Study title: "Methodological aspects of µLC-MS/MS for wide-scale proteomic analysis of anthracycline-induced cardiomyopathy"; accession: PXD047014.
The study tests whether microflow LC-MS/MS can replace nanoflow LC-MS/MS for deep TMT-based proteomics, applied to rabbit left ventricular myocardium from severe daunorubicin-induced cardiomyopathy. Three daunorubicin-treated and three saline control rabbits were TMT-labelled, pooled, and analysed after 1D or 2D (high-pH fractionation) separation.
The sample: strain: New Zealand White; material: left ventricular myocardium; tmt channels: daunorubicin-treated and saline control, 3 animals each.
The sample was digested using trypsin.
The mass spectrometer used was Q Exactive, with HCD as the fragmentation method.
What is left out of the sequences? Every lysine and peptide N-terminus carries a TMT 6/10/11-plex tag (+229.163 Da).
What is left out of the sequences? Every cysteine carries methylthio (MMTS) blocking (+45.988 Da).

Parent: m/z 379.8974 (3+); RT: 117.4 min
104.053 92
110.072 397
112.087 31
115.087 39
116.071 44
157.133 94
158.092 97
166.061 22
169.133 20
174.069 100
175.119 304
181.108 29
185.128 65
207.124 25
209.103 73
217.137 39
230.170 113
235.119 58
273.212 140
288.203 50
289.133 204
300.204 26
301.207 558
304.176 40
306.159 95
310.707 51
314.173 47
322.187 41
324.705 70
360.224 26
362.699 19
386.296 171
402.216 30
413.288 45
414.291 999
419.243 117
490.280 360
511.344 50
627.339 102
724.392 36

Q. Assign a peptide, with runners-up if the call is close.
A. ALPHAIMR
Probability: 99%

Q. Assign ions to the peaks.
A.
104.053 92 imm(M)
110.072 397 imm(H)
112.087 31 imm(R-NH3)
115.087 39 ?
116.071 44 ?
157.133 94 int. AI-CO
158.092 97 y1-NH3
166.061 22 ?
169.133 20 ?
174.069 100 ?
175.119 304 y1
181.108 29 int. HA-CO
185.128 65 int. AI
207.124 25 int. PH-CO
209.103 73 int. HA
217.137 39 ?
230.170 113 tag ion
235.119 58 int. PH
273.212 140 a1
288.203 50 ?
289.133 204 y2-NH3
300.204 26 ?
301.207 558 b1
304.176 40 ?
306.159 95 y2
310.707 51 ?
314.173 47 y5++
322.187 41 int. HAI
324.705 70 b4++
360.224 26 b5++
362.699 19 y6++
386.296 171 a2
402.216 30 y3-NH3
413.288 45 ?
414.291 999 b2
419.243 117 y3
490.280 360 y4
511.344 50 b3
627.339 102 y5
724.392 36 y6

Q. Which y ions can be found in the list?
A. y1, y2, y3, y4, y5 and y6.

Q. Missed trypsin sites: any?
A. Count: 0.

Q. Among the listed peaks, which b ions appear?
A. b1, b2, b3, b4 and b5.